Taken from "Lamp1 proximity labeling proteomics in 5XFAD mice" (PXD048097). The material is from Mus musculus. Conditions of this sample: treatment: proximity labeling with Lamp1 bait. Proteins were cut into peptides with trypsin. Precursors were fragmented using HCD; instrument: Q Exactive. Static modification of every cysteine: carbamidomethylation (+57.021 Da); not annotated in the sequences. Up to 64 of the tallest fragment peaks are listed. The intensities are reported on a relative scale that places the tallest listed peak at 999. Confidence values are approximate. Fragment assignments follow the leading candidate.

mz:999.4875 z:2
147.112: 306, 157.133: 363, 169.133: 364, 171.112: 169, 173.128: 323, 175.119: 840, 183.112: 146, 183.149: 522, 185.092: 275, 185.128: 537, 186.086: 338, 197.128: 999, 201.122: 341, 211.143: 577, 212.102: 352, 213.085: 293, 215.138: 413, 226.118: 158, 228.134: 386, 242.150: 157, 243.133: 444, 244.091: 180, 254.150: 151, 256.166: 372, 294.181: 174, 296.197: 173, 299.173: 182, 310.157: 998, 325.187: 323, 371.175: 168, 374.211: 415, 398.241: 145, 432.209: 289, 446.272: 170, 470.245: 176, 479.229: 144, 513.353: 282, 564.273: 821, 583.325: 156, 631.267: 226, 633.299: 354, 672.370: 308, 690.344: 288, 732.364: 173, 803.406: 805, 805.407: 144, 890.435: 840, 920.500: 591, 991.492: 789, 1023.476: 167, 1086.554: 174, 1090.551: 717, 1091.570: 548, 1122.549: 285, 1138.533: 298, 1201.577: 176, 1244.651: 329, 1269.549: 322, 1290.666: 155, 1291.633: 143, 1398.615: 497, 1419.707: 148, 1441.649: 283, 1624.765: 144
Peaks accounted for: 175.119 -> y1; 564.273 -> y4; 1138.533 -> y9; 1269.549 -> y10; 1398.615 -> y11; 1624.765 -> y13; 374.211 -> b3
Match: LLM(+15.99)LIEMSLQMDPEYR
Chance of being right: 0.90
Formula: C87H144N20O27S3 | Calculated mass: 1996.9672 Da | Precursor mass error: -3.4 ppm | Bonds covered: 6 of 15 | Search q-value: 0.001 | Protein's organism: Mus musculus